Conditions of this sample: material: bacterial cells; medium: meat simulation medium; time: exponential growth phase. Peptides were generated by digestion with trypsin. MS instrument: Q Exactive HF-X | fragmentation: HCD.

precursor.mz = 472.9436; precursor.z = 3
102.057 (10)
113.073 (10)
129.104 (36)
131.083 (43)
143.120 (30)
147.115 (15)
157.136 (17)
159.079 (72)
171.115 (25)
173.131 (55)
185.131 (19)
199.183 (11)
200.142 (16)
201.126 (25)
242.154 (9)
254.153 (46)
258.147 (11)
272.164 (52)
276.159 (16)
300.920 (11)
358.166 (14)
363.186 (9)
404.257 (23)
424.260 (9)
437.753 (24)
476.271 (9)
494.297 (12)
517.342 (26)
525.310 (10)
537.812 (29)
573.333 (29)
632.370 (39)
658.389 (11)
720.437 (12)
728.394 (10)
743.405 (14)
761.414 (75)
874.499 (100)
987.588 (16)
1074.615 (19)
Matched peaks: 147.12 [y1] | 276.16 [y2] | 404.26 [y3] | 517.34 [y4] | 632.37 [y5] | 761.41 [y6] | 874.50 [y7] | 437.75 [y7++] | 987.59 [y8] | 494.30 [y8++] | 1074.62 [y9] | 537.81 [y9++] | 573.33 [y10++] | 658.39 [y12++] | 159.08 [b2] | 272.16 [b3] | 129.10 [y1-H2O] | 258.15 [y2-H2O] | 743.41 [y6-H2O] | 254.15 [b3-H2O] | 525.31 [b6-H2O] | 131.08 [a2] | 143.12 [GL-CO internal] | 157.14 [LA-CO internal] | 171.12 [GL internal] | 173.13 [SI-CO internal] | 185.13 [LA internal] | 201.13 [SI internal] | 242.15 [GLA internal] | 358.17 [LED internal] | 102.06 [Imm-E]
Match: TGLASILEDLKEK (prob. 99%)
PTMs: none
Elemental formula: C62H109N15O22
Calculated mass: 1415.7872 Da
Matched intensity: 91%
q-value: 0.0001
From protein: Nudix hydrolase domain-containing protein (CKN69_05270, A0A4R9CIV7)
Measured neutral mass: 1415.809 Da